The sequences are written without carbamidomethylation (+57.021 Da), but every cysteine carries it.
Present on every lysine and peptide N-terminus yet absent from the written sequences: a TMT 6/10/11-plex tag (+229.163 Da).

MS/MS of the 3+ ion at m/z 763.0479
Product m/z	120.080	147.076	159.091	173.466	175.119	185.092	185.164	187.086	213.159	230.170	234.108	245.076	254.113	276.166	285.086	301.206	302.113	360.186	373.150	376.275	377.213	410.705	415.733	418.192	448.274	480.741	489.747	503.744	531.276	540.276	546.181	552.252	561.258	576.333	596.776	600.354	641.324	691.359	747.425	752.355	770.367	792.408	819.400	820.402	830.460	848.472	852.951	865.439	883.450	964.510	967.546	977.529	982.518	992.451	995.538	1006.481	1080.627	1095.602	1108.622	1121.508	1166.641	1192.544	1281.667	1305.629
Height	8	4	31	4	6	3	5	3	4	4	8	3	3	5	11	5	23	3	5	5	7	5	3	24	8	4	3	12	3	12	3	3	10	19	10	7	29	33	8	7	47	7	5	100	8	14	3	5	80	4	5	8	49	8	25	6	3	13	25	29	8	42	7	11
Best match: AFQDEWDALVLETYTTR [0.99]
Chemical formula: C101[13C]4H156N23[15N]O33; Monoisotopic mass: 2286.1371 Da; Mass error: -6.7 ppm; Share of listed intensity explained: 73%; Bonds covered: 16 of 16; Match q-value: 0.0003; Protein's organism: Chaetomium thermophilum; Observed mass: 2286.122 Da
What each peak is: b5 820.40, y7 883.45, y8 982.52, y6 770.37, b8 1192.54, b4 691.36, immonium W 159.09, b7 1121.51, y5 641.32, internal-WD 302.11, b3 576.33, y9 1095.60, y4 540.28, b9 1305.63, b2 448.27, y10 1166.64, immonium F 120.08, y6-H2O 752.36, y3 377.21, a5 792.41, y11 1281.67, y1 175.12, b6 1006.48, b1 301.21, internal-LV-CO 185.16, internal-WDA 373.15, y7-H2O 865.44, y2 276.17, internal-LV 213.16, intact tag 230.17, y8-H2O 964.51, internal-DE 245.08, internal-DEWD 546.18, y3-NH3 360.19

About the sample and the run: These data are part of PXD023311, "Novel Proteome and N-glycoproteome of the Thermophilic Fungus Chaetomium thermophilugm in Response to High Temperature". The origin of the sample is Thermochaetoides thermophila. Sample conditions: strain: CGMCC 3.17990; material: mycelium; medium: CCM medium; time: 3 days growth; temperature: 30, 50 and 55 °C mixed in one TMT set; fraction: 13. Peptides were generated by digestion with trypsin. MS instrument: Q Exactive Plus | fragmentation: HCD.